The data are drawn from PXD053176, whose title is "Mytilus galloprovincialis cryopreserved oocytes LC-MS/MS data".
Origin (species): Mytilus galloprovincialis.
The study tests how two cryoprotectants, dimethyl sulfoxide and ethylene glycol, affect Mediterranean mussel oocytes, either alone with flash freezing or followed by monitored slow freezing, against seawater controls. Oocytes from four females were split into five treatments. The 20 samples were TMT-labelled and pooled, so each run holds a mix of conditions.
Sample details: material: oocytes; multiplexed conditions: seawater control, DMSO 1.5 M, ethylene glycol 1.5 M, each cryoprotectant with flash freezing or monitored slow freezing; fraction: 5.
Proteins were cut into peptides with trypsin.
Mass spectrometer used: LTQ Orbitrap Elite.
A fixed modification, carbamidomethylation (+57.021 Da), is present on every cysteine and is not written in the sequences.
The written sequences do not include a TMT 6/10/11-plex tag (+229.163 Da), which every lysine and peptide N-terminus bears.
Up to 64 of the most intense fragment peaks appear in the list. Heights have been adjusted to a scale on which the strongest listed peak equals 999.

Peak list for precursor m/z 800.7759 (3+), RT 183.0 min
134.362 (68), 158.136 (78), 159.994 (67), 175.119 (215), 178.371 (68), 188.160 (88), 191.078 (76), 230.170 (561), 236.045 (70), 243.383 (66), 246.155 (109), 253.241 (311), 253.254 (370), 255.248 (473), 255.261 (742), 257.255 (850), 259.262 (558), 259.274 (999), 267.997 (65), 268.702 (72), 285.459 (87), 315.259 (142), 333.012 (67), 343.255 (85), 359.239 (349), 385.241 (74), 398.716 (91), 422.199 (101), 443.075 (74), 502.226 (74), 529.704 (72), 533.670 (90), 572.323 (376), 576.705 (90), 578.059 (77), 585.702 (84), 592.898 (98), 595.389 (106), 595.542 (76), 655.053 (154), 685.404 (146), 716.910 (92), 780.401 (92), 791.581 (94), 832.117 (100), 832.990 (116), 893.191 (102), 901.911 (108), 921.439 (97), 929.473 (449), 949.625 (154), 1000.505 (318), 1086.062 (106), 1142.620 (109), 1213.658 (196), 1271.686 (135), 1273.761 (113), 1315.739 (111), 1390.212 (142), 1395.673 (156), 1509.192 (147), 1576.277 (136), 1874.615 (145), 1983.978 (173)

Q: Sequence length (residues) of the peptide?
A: 17 residues in total.

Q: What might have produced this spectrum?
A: LNDLEDALQQAKEDLAR
Probability correct: 99%
Next best: nothing close

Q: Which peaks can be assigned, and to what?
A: 175.119 [y1], 246.155 [y2], 359.239 [y3], 343.255 [b1], 572.323 [b3], 685.404 [b4], 929.473 [b6], 1000.505 [b7], 1142.620 [y8-17], 315.259 [a1], 230.170 [tag ion]

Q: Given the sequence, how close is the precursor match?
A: That is an error of -0.1 ppm, since the calculated m/z is 800.7760.

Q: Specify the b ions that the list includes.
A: b1, b3, b4, b6 and b7.